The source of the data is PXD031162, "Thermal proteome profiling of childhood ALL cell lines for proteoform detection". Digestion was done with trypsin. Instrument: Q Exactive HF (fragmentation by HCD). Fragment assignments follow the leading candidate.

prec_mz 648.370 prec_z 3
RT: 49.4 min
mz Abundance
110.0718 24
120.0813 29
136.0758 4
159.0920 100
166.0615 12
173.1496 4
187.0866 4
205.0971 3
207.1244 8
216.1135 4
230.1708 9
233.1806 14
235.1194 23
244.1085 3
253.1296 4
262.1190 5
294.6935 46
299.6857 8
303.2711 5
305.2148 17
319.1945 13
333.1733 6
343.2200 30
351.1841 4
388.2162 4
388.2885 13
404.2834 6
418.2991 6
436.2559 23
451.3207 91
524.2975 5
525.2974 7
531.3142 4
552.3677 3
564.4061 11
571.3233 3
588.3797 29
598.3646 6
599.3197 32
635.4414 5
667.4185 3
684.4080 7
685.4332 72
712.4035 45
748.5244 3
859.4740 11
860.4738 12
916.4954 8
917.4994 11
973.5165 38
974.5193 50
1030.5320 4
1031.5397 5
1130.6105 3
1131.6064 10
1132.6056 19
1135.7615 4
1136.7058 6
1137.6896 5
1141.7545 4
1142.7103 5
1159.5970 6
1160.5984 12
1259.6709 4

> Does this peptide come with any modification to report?
Yes, the peptide carries a TMTpro tag on the N-terminus and a TMTpro tag on K11.

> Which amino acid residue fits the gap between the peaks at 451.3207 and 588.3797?
Subtraction gives 137.0590, which matches the residue mass of histidine (H) (137.0589).

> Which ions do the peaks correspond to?
110.0718 [Imm-H] | 120.0813 [Imm-F] | 136.0758 [Imm-Y] | 159.0920 [Imm-W] | 205.0971 [internal FG] | 207.1244 [internal PH-CO] | 216.1135 [internal GW-CO] | 235.1194 [internal PH] | 244.1085 [internal GW] | 262.1190 [internal FGG] | 294.6935 [y2++] | 305.2148 [intact tag] | 343.2200 [y3++] | 436.2559 [b1+] | 451.3207 [y1+] | 571.3233 [a2+] | 588.3797 [y2+] | 599.3197 [b2+] | 667.4185 [y3-H2O+] | 684.4080 [a3+] | 685.4332 [y3+] | 712.4035 [b3+] | 859.4740 [b4+] | 860.4738 [b4+ 13C] | 916.4954 [b5+] | 973.5165 [b6+] | 1131.6064 [a7+] | 1159.5970 [b7+]

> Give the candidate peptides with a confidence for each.
[TMTpro]-MYIFGGWVPHK[TMTpro]
Confidence: 0.99

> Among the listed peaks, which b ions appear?
b1, b2, b3, b4, b5, b6 and b7.